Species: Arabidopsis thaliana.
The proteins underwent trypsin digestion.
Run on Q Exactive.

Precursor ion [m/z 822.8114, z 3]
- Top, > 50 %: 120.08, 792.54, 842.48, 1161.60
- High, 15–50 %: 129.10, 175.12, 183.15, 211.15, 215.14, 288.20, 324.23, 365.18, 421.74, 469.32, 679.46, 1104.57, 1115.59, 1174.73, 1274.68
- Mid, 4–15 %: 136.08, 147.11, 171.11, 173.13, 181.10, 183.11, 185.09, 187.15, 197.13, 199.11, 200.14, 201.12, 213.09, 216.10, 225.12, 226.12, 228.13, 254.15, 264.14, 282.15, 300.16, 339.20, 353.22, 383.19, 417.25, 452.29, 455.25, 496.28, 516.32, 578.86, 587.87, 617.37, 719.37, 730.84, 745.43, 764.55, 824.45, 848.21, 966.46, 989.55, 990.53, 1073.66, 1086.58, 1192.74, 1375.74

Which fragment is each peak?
{"120.08": "imm. F", "171.11": "int(IG)", "173.13": "int(TV-CO)", "175.12": "y1", "181.10": "int(PT-H2O)", "183.11": "int(TV-H2O)", "183.15": "int(LP-CO)", "187.15": "int(TI-CO)", "197.13": "int(TI-H2O)", "199.11": "int(PT)", "200.14": "int(LN-CO)", "201.12": "int(TV)", "211.15": "int(LP)", "215.14": "int(TI)", "226.12": "int(PQ)", "228.13": "int(LN)", "282.15": "int(PTT-H2O)", "288.20": "y2", "300.16": "int(PTT)", "324.23": "int(LPI)", "339.20": "b3-NH3", "417.25": "y3", "421.74": "y7²⁺", "452.29": "b4-NH3", "469.32": "b4", "516.32": "y4", "587.87": "b11-H2O²⁺", "617.37": "y5", "679.46": "b6", "745.43": "y6", "764.55": "a7", "792.54": "b7", "842.48": "y7", "989.55": "y8", "1104.57": "y9", "1161.60": "y10", "1174.73": "b11-H2O", "1192.74": "b11", "1274.68": "y11", "1375.74": "y12"}

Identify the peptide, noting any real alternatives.
KLNLPILPTTTIGS[Formyl]FPQTVELR - probable, 90%

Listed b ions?
b4, b6, b7 and b11.

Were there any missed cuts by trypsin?
Yes; the enzyme missed 1, after K1.

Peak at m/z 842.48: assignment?
m/z 842.48, ion y7, the last 7 residues (PQTVELR), charge 1+.